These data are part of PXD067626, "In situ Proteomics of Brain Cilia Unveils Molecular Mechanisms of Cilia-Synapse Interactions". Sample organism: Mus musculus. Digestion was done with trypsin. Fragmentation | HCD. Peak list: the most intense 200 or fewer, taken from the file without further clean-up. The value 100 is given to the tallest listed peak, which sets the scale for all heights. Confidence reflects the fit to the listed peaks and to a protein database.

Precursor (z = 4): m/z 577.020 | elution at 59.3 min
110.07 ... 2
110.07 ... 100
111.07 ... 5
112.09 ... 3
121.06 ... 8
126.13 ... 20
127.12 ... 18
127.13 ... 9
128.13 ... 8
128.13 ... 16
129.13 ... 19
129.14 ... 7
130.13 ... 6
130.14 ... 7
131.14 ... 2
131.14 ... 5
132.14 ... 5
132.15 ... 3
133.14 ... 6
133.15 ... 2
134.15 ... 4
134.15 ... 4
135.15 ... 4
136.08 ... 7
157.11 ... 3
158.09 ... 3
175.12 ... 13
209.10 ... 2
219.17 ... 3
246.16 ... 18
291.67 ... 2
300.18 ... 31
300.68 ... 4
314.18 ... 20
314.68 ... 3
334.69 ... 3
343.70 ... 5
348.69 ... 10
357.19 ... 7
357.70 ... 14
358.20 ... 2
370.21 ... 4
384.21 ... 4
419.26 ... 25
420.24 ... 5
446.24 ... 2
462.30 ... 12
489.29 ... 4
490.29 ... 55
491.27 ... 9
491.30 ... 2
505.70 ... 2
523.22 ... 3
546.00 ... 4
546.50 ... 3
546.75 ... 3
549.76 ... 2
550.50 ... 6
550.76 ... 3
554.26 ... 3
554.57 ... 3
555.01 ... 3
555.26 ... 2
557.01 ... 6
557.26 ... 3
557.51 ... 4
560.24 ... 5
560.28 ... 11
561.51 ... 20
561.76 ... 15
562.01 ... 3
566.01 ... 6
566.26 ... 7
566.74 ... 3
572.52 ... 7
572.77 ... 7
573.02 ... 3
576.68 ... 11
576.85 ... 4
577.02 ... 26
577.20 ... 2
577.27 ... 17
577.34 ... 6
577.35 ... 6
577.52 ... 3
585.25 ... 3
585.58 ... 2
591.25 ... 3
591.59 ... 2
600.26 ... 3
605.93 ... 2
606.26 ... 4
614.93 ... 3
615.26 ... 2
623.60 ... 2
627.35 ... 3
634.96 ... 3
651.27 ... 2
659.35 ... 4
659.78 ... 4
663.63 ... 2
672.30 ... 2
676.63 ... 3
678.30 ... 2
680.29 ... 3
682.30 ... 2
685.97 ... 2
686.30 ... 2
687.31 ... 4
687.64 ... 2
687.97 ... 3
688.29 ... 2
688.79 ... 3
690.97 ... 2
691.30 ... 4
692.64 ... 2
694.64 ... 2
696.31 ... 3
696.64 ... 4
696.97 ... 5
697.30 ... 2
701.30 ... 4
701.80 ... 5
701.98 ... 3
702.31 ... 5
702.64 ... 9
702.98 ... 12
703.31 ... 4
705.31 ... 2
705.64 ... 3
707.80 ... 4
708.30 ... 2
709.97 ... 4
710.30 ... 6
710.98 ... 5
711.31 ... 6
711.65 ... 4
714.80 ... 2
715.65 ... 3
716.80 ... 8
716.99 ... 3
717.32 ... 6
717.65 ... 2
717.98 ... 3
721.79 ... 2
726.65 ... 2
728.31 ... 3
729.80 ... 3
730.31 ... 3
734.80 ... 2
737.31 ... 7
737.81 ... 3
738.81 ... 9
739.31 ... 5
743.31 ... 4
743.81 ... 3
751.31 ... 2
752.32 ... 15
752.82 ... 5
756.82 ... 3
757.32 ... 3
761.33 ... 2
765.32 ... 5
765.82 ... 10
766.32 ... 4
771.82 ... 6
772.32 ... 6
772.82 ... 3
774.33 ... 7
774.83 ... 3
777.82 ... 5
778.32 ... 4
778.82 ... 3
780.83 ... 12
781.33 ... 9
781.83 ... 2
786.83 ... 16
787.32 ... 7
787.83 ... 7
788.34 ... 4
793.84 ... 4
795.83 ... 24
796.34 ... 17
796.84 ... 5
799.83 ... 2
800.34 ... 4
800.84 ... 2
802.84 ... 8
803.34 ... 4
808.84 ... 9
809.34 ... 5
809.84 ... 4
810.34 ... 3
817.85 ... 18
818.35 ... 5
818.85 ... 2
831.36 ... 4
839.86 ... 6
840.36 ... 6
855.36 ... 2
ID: no confident match